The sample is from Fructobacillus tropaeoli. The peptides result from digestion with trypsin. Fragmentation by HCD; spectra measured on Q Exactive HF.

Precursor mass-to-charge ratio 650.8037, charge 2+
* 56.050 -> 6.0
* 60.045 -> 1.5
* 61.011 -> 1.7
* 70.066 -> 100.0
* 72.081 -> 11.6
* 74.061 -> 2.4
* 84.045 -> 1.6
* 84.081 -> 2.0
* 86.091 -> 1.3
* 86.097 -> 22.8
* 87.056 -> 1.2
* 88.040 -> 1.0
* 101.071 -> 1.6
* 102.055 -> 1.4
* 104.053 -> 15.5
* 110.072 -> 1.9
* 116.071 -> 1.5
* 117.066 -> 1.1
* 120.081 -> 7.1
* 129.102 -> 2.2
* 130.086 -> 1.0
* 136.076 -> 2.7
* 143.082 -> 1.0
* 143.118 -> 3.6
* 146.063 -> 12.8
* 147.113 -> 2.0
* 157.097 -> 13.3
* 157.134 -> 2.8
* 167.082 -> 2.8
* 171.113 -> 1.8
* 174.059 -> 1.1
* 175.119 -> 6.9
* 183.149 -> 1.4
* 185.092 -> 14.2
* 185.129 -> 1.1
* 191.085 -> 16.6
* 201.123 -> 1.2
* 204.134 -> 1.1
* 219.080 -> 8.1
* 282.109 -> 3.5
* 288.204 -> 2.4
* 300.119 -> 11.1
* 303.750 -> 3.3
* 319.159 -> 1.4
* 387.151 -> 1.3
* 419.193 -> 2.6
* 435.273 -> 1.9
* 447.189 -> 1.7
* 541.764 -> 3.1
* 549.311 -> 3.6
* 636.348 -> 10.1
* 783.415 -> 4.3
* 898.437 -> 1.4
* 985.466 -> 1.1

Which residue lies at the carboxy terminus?
Arginine, R.

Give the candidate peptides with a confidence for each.
MSPSDFSNFLR (prob. 0.99)

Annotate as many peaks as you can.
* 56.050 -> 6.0 n/a
* 60.045 -> 1.5 immonium S
* 61.011 -> 1.7 n/a
* 70.066 -> 100.0 immonium P
* 72.081 -> 11.6 n/a
* 74.061 -> 2.4 n/a
* 84.045 -> 1.6 n/a
* 84.081 -> 2.0 n/a
* 86.091 -> 1.3 n/a
* 86.097 -> 22.8 immonium L/I
* 87.056 -> 1.2 immonium N
* 88.040 -> 1.0 immonium D
* 101.071 -> 1.6 n/a
* 102.055 -> 1.4 n/a
* 104.053 -> 15.5 immonium M
* 110.072 -> 1.9 n/a
* 116.071 -> 1.5 n/a
* 117.066 -> 1.1 n/a
* 120.081 -> 7.1 immonium F
* 129.102 -> 2.2 n/a
* 130.086 -> 1.0 n/a
* 136.076 -> 2.7 n/a
* 143.082 -> 1.0 n/a
* 143.118 -> 3.6 n/a
* 146.063 -> 12.8 n/a
* 147.113 -> 2.0 n/a
* 157.097 -> 13.3 int(SP-CO)
* 157.134 -> 2.8 n/a
* 167.082 -> 2.8 int(SP-H2O)
* 171.113 -> 1.8 n/a
* 174.059 -> 1.1 n/a
* 175.119 -> 6.9 y1
* 183.149 -> 1.4 n/a
* 185.092 -> 14.2 int(SP)
* 185.129 -> 1.1 n/a
* 191.085 -> 16.6 a2
* 201.123 -> 1.2 n/a
* 204.134 -> 1.1 n/a
* 219.080 -> 8.1 b2
* 282.109 -> 3.5 int(PSD-H2O)
* 288.204 -> 2.4 y2
* 300.119 -> 11.1 int(PSD)
* 303.750 -> 3.3 n/a
* 319.159 -> 1.4 n/a
* 387.151 -> 1.3 int(SPSD)
* 419.193 -> 2.6 n/a
* 435.273 -> 1.9 y3
* 447.189 -> 1.7 int(PSDF)
* 541.764 -> 3.1 y9²⁺
* 549.311 -> 3.6 y4
* 636.348 -> 10.1 y5
* 783.415 -> 4.3 y6
* 898.437 -> 1.4 y7
* 985.466 -> 1.1 y8

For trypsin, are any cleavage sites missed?
No missed cleavages.

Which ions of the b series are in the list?
b2.

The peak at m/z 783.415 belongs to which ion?
The peak at m/z 783.415 is the ion y6, which here means the last 6 residues (FSNFLR), charge 1+.